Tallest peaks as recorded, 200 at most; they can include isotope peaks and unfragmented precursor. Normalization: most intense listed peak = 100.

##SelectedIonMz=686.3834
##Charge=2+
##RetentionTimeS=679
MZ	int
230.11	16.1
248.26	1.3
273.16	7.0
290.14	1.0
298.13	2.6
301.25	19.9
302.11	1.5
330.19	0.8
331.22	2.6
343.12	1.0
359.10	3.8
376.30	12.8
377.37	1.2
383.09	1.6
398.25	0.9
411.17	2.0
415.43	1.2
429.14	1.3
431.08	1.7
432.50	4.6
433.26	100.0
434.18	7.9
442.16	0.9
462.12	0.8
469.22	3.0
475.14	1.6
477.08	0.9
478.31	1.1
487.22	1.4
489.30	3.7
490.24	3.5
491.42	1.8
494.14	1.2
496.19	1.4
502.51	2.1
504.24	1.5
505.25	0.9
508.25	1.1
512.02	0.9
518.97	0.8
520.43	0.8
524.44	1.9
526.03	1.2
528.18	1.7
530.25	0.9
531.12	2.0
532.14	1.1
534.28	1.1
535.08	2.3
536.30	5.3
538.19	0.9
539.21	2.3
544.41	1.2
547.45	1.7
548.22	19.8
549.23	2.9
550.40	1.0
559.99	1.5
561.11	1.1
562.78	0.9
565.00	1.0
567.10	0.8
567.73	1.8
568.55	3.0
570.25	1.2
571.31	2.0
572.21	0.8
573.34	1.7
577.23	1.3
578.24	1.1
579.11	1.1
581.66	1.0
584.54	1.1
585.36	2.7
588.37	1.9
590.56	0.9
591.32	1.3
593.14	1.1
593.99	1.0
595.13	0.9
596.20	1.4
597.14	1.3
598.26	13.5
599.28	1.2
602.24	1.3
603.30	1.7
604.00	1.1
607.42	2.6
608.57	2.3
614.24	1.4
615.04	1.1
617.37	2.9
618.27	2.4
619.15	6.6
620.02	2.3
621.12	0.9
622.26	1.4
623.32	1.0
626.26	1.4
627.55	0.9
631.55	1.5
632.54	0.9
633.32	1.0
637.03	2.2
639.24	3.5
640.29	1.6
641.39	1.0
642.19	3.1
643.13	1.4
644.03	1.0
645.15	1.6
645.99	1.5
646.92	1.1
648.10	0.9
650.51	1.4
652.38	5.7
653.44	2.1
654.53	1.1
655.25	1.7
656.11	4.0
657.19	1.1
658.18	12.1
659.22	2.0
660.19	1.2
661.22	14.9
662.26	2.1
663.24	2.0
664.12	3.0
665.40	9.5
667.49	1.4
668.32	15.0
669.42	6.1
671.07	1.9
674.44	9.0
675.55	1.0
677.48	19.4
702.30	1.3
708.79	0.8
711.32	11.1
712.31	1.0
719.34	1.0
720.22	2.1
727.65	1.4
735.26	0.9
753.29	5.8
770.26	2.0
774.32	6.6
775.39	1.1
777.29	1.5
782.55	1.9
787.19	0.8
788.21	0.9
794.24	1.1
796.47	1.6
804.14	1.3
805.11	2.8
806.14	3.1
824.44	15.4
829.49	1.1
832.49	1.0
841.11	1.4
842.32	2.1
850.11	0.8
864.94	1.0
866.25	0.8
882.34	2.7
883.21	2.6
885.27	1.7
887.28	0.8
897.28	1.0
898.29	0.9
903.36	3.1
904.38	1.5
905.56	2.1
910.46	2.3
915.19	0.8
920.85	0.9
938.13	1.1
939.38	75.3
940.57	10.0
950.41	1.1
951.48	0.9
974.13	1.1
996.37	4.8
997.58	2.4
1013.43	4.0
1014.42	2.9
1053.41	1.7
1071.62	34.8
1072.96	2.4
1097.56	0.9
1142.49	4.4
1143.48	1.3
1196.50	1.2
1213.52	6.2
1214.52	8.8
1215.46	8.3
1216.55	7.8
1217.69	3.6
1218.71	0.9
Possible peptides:
#1 (tmt)-EMETYLK(tmt) - 98%
Mods: a TMT 6/10/11-plex tag on the N-terminus and a TMT 6/10/11-plex tag on K7
Formula: C56[13C]8H104N10[15N]2O18S
Precursor error: +0.1 ppm
Explained intensity: 21%
Bonds covered: 5 of 6
Organism: Homo sapiens
Measured neutral mass: 1370.752 Da
Residues whose order the peaks leave open: M2-E3
Peaks accounted for: 433.26 y5-H2O++ | 677.48 prec-H2O++ | 376.30 y1 | 619.15 b3 | 652.38 y3 | 1013.43 y6 | 489.30 y2 | 1014.42 y6 isotope | 331.22 a1 | 620.02 b3 isotope | 720.22 b4 | 653.44 y3 isotope | 377.37 y1 isotope

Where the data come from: Taxon: Homo sapiens. Experimental condition: material: cells (streptavidin-enriched proximity-labeled proteins); genotype: doxycycline-inducible AT1R-APEX overexpression; extract: biotin-streptavidin enrichment; method: TMT multiplexed labeling, Orbitrap. Proteolytic enzyme: trypsin. The fragmentation method was CID. Fragments were measured at unit resolution, so match them within 0.5 m/z.